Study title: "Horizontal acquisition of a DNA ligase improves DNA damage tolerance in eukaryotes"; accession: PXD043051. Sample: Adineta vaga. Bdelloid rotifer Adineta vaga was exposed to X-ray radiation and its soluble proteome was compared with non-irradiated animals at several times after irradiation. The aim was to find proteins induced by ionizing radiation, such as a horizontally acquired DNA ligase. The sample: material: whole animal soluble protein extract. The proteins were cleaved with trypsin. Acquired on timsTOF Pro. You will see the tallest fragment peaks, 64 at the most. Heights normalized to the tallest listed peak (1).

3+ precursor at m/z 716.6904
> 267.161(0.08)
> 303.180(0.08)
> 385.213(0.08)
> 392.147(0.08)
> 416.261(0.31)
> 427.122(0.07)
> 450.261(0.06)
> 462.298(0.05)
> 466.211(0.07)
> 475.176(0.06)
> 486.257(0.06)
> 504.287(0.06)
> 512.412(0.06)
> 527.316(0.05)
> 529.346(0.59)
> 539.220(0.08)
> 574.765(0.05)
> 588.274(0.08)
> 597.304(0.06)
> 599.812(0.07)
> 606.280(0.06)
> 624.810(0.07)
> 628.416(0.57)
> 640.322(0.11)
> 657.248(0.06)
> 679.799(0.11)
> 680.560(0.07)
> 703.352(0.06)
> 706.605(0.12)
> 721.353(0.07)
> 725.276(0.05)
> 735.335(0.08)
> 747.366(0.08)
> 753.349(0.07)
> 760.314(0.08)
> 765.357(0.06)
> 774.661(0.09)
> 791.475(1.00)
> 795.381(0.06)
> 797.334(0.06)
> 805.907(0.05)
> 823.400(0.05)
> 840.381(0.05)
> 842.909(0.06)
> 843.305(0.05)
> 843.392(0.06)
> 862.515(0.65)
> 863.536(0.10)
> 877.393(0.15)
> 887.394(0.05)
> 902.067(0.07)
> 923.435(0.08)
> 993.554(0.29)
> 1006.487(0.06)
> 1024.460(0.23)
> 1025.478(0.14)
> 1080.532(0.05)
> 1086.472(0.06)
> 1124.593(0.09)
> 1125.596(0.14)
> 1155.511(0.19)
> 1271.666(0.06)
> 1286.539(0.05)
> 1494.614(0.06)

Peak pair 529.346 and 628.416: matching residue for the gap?
Difference 99.070, in line with valine (V) (residue mass 99.068).

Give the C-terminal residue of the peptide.
Residue: arginine (R).

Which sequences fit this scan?
N(deam)GVLTFDEFMMAYVLLQR
Estimated confidence: fairly high

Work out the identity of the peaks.
y2 = 303.180, b4 = 385.213, int(FDE) = 392.147, y3 = 416.261, b5 = 486.257, y4 = 529.346, y5 = 628.416, y6 = 791.475, y13-NH3 2+ = 823.400, y7 = 862.515, b8 = 877.393, y8 = 993.554, b9 = 1024.460, y9 = 1124.593, b10 = 1155.511, y10 = 1271.666, b11 = 1286.539

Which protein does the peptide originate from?
EF-hand domain-containing protein (EDS130_LOCUS24039, A0A814UVM1, Adineta ricciae), residues 84 to 101 (not unique: other genes encoding it, 1).